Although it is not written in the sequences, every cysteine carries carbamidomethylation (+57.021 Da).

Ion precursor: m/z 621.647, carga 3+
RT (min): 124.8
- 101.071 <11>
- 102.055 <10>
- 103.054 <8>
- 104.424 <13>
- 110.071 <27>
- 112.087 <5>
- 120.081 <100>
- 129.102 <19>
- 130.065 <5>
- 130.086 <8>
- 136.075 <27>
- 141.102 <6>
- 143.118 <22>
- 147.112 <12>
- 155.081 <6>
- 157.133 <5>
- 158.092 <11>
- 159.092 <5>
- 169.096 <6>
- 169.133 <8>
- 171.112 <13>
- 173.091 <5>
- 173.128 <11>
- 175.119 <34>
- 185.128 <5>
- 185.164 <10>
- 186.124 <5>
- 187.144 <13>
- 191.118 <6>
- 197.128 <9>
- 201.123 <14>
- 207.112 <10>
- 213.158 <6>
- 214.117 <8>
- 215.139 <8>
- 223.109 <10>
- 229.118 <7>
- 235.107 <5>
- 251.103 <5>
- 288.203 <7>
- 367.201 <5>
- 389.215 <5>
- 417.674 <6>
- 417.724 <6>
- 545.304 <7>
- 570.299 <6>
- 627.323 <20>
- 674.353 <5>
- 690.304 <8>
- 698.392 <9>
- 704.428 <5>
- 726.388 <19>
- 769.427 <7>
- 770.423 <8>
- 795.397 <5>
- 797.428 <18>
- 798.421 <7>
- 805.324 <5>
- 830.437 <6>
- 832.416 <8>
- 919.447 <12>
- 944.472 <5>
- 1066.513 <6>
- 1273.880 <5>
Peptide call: no reliable match

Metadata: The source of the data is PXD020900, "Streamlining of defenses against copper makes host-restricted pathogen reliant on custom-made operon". Species of origin: Bordetella bronchiseptica. The sample: material: cells; medium: Stainer-Scholte medium. Proteins were proteolysed with trypsin. Data acquired on Q Exactive.